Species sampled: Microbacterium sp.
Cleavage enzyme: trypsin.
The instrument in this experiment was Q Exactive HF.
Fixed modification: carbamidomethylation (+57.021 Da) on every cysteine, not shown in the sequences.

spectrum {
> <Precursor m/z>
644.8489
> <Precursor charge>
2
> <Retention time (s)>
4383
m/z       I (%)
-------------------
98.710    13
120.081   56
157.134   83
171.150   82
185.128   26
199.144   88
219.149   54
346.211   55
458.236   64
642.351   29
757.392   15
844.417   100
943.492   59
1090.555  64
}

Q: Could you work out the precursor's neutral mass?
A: (m/z − 1.00728) × 2 = 1287.683 Da.

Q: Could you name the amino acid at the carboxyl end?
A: Arginine, R.

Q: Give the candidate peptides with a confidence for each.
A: VVFVSDAIPGER (99%)

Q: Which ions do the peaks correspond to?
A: 120.081 is Imm-F | 157.134 is internal AI-CO | 171.150 is a2 | 185.128 is internal AI | 199.144 is b2 | 346.211 is b3 | 458.236 is y4 | 642.351 is y6 | 757.392 is y7 | 844.417 is y8 | 943.492 is y9 | 1090.555 is y10